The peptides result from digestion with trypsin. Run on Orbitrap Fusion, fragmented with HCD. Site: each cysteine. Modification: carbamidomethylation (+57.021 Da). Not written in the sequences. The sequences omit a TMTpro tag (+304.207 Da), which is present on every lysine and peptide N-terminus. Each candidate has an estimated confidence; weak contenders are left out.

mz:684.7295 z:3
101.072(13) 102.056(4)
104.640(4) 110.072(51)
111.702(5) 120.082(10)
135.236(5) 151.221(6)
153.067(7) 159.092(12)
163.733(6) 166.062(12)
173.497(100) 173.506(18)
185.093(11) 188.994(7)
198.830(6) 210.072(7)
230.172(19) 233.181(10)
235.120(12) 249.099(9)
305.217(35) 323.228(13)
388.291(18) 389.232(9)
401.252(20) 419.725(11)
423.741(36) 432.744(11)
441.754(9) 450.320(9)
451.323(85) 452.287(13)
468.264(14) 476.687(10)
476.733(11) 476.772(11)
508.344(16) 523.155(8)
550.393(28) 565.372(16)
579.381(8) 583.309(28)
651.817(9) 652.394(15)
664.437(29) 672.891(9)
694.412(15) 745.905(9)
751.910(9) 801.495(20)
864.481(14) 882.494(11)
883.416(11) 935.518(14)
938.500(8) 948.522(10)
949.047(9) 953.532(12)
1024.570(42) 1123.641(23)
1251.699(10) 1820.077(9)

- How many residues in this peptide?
  13 residues long.

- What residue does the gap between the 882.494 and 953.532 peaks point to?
  The match is alanine (A): gap 71.038, residue mass 71.037.

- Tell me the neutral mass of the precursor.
  2051.167 Da, where the mass equals 3 times (m/z − 1.00728).

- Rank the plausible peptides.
  FIETSAAVQHNVK
Est. probability: 99%
Could also be: none found

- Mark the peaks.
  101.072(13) [imm(Q)] 102.056(4) [imm(E)]
104.640(4) [?] 110.072(51) [imm(H)]
111.702(5) [?] 120.082(10) [imm(F)]
135.236(5) [?] 151.221(6) [?]
153.067(7) [?] 159.092(12) [?]
163.733(6) [?] 166.062(12) [?]
173.497(100) [?] 173.506(18) [?]
185.093(11) [?] 188.994(7) [?]
198.830(6) [?] 210.072(7) [?]
230.172(19) [?] 233.181(10) [?]
235.120(12) [?] 249.099(9) [?]
305.217(35) [intact tag] 323.228(13) [?]
388.291(18) [?] 389.232(9) [?]
401.252(20) [y4(2+)] 419.725(11) [?]
423.741(36) [?] 432.744(11) [?]
441.754(9) [?] 450.320(9) [?]
451.323(85) [y1] 452.287(13) [b1]
468.264(14) [?] 476.687(10) [?]
476.733(11) [?] 476.772(11) [?]
508.344(16) [?] 523.155(8) [?]
550.393(28) [y2] 565.372(16) [b2]
579.381(8) [?] 583.309(28) [?]
651.817(9) [?] 652.394(15) [?]
664.437(29) [y3] 672.891(9) [?]
694.412(15) [b3] 745.905(9) [?]
751.910(9) [b11(2+)] 801.495(20) [y4]
864.481(14) [b5-18] 882.494(11) [b5]
883.416(11) [?] 935.518(14) [b6-18]
938.500(8) [?] 948.522(10) [?]
949.047(9) [?] 953.532(12) [b6]
1024.570(42) [b7] 1123.641(23) [b8]
1251.699(10) [b9] 1820.077(9) [?]

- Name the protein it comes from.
  GTP-binding protein GEM (Gem, P55041), residues 216 to 228.

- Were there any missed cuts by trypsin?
  No, none.

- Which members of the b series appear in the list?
  b1, b2, b3, b5, b6, b7, b8, b9 and b11.

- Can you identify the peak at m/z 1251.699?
  m/z 1251.699: b9, the first 9 residues (FIETSAAVQ), charge 1+.